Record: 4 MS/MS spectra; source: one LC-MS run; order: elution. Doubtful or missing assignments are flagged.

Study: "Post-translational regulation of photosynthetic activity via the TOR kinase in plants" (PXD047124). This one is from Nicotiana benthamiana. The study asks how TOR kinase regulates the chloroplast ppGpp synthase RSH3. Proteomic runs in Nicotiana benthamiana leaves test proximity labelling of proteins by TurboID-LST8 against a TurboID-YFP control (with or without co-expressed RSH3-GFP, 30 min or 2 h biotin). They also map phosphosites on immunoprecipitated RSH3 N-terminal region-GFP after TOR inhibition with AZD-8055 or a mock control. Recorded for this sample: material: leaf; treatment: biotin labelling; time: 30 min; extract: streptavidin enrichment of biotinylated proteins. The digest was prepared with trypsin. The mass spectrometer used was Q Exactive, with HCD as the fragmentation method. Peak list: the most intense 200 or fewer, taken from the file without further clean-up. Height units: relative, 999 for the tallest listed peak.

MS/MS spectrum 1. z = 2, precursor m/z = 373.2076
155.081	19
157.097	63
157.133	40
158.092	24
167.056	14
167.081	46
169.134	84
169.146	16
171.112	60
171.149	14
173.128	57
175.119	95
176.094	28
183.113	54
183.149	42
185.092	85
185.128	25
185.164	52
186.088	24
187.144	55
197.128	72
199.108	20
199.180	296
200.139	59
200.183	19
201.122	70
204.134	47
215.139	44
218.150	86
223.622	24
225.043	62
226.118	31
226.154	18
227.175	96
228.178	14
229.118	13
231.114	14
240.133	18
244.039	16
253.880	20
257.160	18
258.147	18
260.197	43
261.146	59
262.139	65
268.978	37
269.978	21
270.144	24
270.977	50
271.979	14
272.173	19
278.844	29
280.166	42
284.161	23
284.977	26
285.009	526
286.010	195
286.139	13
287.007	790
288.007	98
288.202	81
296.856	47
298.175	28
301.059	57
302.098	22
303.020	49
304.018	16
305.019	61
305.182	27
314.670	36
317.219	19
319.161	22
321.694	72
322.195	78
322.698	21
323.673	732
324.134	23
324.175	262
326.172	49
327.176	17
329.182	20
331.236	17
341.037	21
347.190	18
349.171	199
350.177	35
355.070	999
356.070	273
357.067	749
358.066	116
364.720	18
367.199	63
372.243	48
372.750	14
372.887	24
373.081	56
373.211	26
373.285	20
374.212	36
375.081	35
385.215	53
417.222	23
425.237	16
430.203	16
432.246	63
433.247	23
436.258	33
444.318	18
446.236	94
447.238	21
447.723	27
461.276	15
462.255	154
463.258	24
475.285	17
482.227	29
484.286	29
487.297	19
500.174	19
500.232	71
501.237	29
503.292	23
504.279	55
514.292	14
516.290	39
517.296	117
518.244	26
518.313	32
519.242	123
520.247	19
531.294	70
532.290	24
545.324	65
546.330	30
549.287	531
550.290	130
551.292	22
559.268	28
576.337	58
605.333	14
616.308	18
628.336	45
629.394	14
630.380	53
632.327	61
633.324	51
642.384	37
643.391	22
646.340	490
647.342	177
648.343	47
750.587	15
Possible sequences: {"VPSLSDK": "75%"}
Precursor neutral mass: 744.401 Da
Marked peaks: y2+ 262.139, y3+ 349.171, y4+ 462.255, y5+ 549.287, y6+ 646.340, y6++ 323.673, b2+ 197.128, b3+ 284.161, y6-H2O++ 314.670, a2+ 169.134, precursor++ 373.211, internal PSL-H2O 280.166, internal PSL 298.175, internal PSLSD 500.232, y6++ isotope 324.175, y3+ isotope 350.177, y4+ isotope 463.258, internal PSLSD isotope 501.237, y5+ isotope 550.290, y5+ 2nd isotope 551.292, y6+ isotope 647.342, y6+ 2nd isotope 648.343

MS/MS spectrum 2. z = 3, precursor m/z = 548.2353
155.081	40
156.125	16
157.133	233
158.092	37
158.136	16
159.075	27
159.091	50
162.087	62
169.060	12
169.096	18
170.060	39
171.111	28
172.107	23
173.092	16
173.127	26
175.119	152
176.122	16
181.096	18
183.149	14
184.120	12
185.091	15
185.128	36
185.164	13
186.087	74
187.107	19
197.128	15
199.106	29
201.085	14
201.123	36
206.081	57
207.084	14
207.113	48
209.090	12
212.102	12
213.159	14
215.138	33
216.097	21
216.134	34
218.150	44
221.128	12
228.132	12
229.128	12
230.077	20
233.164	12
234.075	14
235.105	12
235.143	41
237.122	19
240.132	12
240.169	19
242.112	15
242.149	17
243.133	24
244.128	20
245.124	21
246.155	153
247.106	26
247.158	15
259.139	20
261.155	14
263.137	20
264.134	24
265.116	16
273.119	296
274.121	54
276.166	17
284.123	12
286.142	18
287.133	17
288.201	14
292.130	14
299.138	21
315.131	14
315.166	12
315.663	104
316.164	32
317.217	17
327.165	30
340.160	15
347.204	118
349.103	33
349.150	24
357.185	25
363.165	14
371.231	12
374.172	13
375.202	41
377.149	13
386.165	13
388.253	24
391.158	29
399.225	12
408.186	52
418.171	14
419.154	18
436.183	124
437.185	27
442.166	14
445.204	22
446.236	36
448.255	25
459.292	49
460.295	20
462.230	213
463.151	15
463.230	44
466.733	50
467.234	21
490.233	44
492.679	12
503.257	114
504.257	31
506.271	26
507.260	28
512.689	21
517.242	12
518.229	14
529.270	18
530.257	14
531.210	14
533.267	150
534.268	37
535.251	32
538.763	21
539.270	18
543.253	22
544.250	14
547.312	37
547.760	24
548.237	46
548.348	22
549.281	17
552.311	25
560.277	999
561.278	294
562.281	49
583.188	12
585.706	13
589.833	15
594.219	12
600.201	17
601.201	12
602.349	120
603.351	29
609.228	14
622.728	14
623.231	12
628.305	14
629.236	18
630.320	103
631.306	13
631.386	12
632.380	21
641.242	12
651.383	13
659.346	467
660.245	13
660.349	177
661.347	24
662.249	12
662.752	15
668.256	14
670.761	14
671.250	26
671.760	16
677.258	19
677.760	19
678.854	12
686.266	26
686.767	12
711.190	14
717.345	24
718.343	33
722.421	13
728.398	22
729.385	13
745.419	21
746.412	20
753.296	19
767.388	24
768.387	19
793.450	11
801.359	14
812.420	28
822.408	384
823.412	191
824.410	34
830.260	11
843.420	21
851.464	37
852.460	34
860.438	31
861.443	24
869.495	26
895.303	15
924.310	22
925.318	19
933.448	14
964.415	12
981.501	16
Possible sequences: no peptide assigned
Precursor neutral mass: 1641.684 Da

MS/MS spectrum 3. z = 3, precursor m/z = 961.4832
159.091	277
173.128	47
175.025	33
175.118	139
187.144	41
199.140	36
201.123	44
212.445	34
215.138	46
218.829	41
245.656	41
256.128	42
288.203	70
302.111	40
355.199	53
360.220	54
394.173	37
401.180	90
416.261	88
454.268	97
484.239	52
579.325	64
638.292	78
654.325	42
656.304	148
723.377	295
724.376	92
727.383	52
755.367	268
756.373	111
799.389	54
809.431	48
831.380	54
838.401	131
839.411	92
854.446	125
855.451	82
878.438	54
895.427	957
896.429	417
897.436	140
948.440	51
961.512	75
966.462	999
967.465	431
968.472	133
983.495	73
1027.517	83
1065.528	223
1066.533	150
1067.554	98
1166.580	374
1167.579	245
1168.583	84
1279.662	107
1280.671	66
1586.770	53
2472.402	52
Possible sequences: none found
Precursor neutral mass: 2881.428 Da

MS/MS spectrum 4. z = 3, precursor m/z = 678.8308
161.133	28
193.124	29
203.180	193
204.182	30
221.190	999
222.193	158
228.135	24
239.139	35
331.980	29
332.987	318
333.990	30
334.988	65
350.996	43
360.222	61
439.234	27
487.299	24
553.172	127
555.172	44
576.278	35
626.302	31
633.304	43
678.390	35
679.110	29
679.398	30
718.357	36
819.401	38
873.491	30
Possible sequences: none found
Precursor neutral mass: 2033.471 Da